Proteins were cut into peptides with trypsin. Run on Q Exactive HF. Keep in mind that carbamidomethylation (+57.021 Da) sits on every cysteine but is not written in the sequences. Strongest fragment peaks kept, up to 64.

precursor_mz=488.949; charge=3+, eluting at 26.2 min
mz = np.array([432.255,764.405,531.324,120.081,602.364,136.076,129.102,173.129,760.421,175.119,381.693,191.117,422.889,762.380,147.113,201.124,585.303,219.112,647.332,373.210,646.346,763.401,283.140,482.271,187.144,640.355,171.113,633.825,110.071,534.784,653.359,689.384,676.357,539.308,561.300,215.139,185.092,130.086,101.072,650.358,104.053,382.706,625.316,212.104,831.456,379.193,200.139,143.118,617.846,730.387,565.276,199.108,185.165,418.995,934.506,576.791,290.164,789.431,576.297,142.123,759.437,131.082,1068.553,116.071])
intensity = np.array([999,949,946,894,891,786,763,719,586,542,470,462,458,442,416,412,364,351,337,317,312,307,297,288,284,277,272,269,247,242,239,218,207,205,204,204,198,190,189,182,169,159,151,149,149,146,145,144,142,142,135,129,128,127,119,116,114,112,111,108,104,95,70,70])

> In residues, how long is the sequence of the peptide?
Its length is 16 residues.

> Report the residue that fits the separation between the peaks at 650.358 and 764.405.
The spacing comes out at 114.047. That corresponds to asparagine (N), residue mass 114.043.

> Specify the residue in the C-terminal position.
Arginine (R)

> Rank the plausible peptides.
{"KAPGGAPANVAVGISR": "99%"}

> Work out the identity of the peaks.
175.12 = y1+, 432.26 = y4+, 531.32 = y5+, 602.36 = y6+, 200.14 = b2+, 482.27 = b6+, 290.16 = b7++, 650.36 = b8+, 764.41 = b9+, 382.71 = b9++, 934.51 = b11+, 212.10 = internal PGG, 283.14 = internal PAN

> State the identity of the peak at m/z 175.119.
Assignment for m/z 175.119: y1+, i.e. the last residue (R), charge 1+.

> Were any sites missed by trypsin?
The count is 1, after K1.

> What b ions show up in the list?
b2, b6, b7, b8, b9 and b11.